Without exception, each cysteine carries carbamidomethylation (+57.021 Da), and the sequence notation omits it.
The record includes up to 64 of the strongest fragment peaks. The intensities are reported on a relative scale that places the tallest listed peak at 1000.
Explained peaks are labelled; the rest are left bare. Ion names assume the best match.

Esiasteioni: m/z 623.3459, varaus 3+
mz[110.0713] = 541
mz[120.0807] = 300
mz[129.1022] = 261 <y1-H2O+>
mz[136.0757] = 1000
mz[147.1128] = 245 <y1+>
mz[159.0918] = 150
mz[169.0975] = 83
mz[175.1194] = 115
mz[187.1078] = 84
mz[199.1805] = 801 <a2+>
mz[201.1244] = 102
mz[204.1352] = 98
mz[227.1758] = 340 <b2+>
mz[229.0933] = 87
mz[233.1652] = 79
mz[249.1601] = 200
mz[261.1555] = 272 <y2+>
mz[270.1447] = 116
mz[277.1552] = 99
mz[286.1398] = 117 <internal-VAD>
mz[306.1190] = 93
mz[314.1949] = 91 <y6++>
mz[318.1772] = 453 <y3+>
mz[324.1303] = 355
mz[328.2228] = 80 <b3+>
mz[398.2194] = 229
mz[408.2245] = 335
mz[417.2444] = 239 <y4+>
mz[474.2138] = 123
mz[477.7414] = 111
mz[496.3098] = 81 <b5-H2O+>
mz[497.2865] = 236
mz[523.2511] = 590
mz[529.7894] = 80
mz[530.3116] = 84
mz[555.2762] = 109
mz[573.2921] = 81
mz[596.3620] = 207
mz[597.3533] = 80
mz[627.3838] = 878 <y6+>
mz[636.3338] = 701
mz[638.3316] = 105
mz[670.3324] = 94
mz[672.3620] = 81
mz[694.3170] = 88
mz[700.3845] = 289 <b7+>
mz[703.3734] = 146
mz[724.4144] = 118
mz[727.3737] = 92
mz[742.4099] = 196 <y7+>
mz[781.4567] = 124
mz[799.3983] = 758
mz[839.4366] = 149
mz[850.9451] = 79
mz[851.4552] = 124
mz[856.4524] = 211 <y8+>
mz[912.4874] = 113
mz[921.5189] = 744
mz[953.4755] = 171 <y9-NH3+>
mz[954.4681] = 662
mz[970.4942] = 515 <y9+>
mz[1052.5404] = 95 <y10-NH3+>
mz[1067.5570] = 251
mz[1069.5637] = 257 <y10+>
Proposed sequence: LITSVADVVNNDPLVGNK
Certainty: 0.90
Mods: none
Molecular formula: C81H138N22O28
Calculated mass: 1867.0051 Da
Error: +5.8 ppm
Matched intensity: 35%
Cleavages seen: 12 of 17
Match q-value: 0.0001
Precursor neutral mass: 1867.016 Da
Further peaks fit a co-eluting peptide: IFHVVQDDLYIDFGGK (3+), giving y2+ 204.1352, b3+ 398.2194, y4+ 408.2245, b4+ 497.2865, y5+ 523.2511, y6+ 636.3338, b6+ 724.4144, y7+ 799.3983, b7+ 839.4366, y8+ 912.4874, b8+ 954.4681, b9+ 1067.5570

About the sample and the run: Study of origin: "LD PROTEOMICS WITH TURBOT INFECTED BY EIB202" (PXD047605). The biological source of the sample is Scophthalmus maximus. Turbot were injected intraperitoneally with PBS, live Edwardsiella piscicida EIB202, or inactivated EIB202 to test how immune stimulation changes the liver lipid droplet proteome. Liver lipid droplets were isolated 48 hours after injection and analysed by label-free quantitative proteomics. Sample details: material: liver lipid droplets; time: 48 hours post-injection; treatment: PBS injection (control). Enzyme: trypsin. Instrument used: Q Exactive HF. Fragmentation used: HCD.